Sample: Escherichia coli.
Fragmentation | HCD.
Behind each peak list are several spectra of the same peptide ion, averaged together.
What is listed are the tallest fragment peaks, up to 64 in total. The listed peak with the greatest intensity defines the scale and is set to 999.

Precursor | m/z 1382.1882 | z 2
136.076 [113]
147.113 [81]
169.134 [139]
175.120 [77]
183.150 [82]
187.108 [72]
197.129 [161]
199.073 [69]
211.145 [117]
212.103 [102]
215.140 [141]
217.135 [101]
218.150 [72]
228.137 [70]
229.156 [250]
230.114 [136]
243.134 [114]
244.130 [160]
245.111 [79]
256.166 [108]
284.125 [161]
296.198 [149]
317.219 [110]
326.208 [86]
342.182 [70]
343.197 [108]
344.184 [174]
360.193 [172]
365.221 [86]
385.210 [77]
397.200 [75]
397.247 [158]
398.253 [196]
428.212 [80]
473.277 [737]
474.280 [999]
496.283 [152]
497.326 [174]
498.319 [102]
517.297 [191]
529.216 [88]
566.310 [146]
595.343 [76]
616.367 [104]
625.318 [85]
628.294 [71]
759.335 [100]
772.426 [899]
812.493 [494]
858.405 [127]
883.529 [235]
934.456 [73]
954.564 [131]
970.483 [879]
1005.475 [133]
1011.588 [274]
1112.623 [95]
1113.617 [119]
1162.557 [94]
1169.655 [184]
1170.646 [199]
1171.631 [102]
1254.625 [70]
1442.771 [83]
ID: LEGADM(ox)VFIAAGMGGGTGTGAAPVVAEVAK
Assignment confidence: tentative
Other possibilities: LEGADMVFIAAGM(ox)GGGTGTGAAPVVAEVAK (tentative)
Same sequence; the site is what is uncertain.
Source protein: Cell division protein FtsZ (ftsZ, P0A9A6); Residues: 92-121; Species: Escherichia coli
Peak annotations for the leading candidate: 147.113 (y1) | 212.103 (int. TGA-H2O) | 215.140 (a2) | 218.150 (y2) | 230.114 (int. TGA) | 243.134 (b2) | 256.166 (int. IAA) | 296.198 (int. PVV) | 317.219 (y3) | 496.283 (int. PVVAE) | 517.297 (y5) | 595.343 (int. PVVAEV) | 616.367 (y6) | 812.493 (y8) | 883.529 (y9) | 954.564 (y10) | 1011.588 (y11) | 1112.623 (y12) | 1113.617 (y12 M+1) | 1169.655 (y13) | 1170.646 (y13 M+1) | 1171.631 (y13 M+2)